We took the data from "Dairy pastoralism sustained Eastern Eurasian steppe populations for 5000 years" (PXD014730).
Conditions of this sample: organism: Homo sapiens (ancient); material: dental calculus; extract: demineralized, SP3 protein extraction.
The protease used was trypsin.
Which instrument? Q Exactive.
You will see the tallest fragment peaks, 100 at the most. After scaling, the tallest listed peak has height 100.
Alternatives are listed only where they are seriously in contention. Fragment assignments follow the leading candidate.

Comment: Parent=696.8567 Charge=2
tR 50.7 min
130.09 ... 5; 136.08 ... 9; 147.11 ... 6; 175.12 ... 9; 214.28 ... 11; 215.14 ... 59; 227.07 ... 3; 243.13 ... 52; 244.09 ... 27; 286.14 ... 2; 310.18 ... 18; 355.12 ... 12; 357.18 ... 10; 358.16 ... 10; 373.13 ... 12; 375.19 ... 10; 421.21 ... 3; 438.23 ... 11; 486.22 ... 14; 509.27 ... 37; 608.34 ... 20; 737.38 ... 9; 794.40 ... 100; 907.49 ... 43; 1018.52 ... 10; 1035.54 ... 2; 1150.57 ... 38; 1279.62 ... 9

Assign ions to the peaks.
y1-17: 130.09
immonium Y: 136.08
y1: 147.11
a2: 215.14
b2: 243.13
int. DQ: 244.09
int. GEV: 286.14
y2: 310.18
int. EDQ-18: 355.12
int. DQL: 357.18
b3: 358.16
int. EDQ: 373.13
y3-17: 421.21
y3: 438.23
b4: 486.22
y4: 509.27
y5: 608.34
y6: 737.38
y7: 794.40
y8: 907.49
y9-17: 1018.52
y9: 1035.54
y10: 1150.57
y11: 1279.62

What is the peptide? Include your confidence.
IEDQLGEVAQYK, 0.99

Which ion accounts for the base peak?
m/z: 794.40 | Ion: y7 | Description: the last 7 residues (GEVAQYK), charge 1+